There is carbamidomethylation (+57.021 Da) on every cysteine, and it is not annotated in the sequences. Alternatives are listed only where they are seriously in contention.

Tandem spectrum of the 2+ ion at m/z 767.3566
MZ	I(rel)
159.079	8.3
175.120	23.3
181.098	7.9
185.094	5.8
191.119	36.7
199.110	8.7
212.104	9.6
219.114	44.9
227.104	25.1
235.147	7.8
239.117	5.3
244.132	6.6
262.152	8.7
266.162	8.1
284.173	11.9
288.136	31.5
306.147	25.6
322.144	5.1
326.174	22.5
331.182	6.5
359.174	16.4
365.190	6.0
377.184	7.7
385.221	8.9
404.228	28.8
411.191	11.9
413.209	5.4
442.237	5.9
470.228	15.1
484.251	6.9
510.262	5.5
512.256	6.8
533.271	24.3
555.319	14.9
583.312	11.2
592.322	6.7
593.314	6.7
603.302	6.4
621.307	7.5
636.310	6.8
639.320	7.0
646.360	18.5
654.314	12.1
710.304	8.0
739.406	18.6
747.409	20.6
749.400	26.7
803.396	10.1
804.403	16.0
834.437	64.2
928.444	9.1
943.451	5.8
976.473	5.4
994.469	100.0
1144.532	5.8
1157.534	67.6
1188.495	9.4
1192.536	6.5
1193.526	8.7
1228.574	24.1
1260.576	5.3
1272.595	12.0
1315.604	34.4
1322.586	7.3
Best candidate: FASAYCSTIEGTAR 0.99
Calculated mass: 1532.6929 Da; Explained intensity: 57%; Backbone bonds with an ion: 10 of 13; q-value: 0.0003
Explained peaks: 175.120 (y1); 404.228 (y4); 533.271 (y5); 646.360 (y6); 747.409 (y7); 834.437 (y8); 994.469 (y9); 1157.534 (y10); 1228.574 (y11); 1315.604 (y12); 219.114 (b2); 306.147 (b3); 377.184 (b4); 288.136 (b3-H2O); 359.174 (b4-H2O); 191.119 (a2); 159.079 (int. AS); 322.144 (int. SAY)

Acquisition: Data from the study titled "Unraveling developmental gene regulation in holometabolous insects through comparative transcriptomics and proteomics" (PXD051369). The sample analysed here came from Bombyx mori. Sample details: material: whole animal; time: egg, freshly laid (white); stage: egg. The protein sample was treated with trypsin for digestion. MS instrument: Orbitrap Exploris 480 | fragmentation: HCD.